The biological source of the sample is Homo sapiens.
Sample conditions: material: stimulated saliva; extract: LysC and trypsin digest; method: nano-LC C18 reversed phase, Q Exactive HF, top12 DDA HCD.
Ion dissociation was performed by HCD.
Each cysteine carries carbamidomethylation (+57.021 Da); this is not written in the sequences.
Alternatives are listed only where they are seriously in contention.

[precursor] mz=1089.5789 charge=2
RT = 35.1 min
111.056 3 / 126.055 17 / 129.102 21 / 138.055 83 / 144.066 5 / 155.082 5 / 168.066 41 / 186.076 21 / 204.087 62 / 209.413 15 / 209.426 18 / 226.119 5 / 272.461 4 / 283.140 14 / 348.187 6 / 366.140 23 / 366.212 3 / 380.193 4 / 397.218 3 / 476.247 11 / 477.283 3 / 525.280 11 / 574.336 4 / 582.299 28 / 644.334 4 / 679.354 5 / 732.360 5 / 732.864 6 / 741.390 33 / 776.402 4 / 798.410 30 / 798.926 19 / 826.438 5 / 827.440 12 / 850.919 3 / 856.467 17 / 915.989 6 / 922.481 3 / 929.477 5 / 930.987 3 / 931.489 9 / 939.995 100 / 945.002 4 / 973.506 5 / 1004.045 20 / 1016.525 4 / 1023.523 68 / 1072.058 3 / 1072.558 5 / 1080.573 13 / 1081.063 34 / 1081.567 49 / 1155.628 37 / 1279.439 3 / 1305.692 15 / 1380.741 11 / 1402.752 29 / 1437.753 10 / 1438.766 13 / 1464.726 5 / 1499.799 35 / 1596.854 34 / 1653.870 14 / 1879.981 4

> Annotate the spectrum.
348.19,y4
476.25,y5 +Q
644.33,y7 +PA
741.39,y8 +P
798.41,y9 +G
1023.52,y11 +PQ
1305.69,y14 +PGK
1402.75,y15 +P
1499.80,y16 +P
1596.85,y17 +P
798.93,y17^2+
1653.87,y18 +G
827.44,y18^2+
940.00,y20^2+ +PQ
1004.05,y21^2+ +K
397.22,b4
525.28,b5 +Q
582.30,b6 +G
679.35,b7 +P
776.40,b8 +P
1155.63,b12
1380.74,b14 +PQ
1437.75,b15 +G
915.99,b19^2+
1016.53,b22^2+ +GGS
129.10,y1-18
930.99,y20-18^2+
931.49,y20-17^2+
283.14,b3-17
380.19,b4-17
1080.57,precursor-18^2+
1081.06,precursor-17^2+
155.08,int GP
226.12,int PQ
477.28,int PPPGK
574.34,int PPPPGK
1081.57,precursor-17^2+ 13C
1438.77,b15 13C

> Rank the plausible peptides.
1. GNKPQGPPPPGKPQGPPAQGGSK [99%]